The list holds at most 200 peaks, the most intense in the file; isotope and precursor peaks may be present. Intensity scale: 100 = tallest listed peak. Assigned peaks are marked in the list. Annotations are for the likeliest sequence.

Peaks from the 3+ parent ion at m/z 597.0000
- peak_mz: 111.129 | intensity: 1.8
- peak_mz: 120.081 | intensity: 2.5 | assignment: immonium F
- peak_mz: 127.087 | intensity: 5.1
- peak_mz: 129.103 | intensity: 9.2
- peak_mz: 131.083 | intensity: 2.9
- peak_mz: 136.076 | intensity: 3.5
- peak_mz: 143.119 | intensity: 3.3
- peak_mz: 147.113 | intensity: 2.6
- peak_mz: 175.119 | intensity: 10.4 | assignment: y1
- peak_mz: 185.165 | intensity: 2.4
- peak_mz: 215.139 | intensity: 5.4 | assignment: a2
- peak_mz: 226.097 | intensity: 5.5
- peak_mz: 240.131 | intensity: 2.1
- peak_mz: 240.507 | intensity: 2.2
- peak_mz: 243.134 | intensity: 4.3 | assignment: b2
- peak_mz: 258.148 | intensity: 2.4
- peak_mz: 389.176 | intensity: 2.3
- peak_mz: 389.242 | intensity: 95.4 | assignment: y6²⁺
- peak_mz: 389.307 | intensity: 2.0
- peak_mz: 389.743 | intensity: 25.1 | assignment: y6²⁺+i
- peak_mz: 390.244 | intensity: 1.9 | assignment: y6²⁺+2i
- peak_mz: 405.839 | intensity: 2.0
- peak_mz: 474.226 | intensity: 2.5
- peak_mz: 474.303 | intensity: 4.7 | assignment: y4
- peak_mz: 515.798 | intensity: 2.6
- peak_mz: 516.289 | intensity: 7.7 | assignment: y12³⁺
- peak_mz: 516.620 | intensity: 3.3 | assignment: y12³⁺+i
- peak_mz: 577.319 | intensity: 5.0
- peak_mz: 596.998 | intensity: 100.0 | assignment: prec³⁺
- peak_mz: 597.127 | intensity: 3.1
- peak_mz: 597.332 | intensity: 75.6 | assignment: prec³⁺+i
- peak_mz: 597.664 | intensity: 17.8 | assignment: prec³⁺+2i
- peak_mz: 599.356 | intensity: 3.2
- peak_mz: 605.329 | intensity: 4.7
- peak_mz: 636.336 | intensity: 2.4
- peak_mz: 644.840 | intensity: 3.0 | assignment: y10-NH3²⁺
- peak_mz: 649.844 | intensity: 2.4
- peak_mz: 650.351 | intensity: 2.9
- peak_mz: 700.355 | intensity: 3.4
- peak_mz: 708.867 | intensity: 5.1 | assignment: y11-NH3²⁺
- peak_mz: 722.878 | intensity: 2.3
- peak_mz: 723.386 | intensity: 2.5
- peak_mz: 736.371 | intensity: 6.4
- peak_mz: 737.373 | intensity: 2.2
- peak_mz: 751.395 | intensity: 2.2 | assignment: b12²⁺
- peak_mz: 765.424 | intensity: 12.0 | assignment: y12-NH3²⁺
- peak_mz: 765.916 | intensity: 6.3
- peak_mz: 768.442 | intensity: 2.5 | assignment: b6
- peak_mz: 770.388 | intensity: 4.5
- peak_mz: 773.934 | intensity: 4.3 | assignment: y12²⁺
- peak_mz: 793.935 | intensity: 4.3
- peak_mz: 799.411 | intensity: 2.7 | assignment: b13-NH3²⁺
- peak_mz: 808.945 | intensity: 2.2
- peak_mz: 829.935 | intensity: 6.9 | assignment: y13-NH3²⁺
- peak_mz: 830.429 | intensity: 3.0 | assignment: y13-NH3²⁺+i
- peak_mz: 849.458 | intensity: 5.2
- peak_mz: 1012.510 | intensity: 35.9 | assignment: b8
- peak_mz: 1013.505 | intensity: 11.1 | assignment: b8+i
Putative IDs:
- IEIQQREDFRSVLR - 0.90
PTMs: none
Theoretical neutral mass: 1787.9642 Da
Mass error: +7.8 ppm
Explained intensity: 79%
Bonds covered: 6 of 13
Protein match: Titin (TTN, A0ABM5EUM0)
Protein positions: 1874-1887
Taxon: Pogona vitticeps
Order not shown by the fragments: I1-E2, I3-R6, E7-D8, F9-R10, S11-V12

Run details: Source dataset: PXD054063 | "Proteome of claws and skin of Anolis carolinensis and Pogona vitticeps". Organisms in this study: Anolis carolinensis and Pogona vitticeps. Recorded for this sample: material: back skin. Enzyme: trypsin. Spectra from Orbitrap Exploris 480, fragmentation method HCD.